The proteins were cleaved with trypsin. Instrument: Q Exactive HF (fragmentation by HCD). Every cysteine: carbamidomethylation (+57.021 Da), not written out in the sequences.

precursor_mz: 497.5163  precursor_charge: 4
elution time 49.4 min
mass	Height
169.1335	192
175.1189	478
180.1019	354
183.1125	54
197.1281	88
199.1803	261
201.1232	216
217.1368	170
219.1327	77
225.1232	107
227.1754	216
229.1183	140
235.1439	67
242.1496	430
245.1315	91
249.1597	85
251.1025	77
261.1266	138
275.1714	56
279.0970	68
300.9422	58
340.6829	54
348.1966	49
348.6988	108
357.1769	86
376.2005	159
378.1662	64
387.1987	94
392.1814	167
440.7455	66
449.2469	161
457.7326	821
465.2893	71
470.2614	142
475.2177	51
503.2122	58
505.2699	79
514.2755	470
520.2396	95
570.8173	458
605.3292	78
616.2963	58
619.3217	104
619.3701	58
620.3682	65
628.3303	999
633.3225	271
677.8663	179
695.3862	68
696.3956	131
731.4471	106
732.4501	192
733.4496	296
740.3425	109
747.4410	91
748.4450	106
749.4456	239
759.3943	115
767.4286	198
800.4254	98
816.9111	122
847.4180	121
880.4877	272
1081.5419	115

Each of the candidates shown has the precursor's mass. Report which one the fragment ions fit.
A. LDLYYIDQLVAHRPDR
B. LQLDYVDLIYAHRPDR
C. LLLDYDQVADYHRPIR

B fits best. Totals of matched b and y ions: 6 for A, 15 for B and 3 for C.

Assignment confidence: near certain, 99%
Peak assignments: 175.12 (y1) | 199.18 (internal LI-CO) | 201.12 (internal LD-CO) | 225.12 (b2-NH3) | 227.18 (internal LI) | 229.12 (internal LD) | 242.15 (b2) | 251.10 (internal DY-CO) | 279.10 (internal DY) | 340.68 (y5^2) | 357.18 (internal QLD) | 376.20 (y6^2) | 378.17 (internal DYV) | 387.20 (y3) | 392.18 (internal LDY) | 457.73 (y7^2) | 470.26 (b4) | 505.27 (y8-H2O^2) | 514.28 (y8^2) | 520.24 (internal QLDY) | 570.82 (y9^2) | 605.33 (a5) | 616.30 (b5-NH3) | 619.32 (y10-H2O^2) | 628.33 (y10^2) | 633.32 (b5) | 677.87 (y11^2) | 759.39 (y12^2) | 816.91 (y13^2) | 847.42 (b7)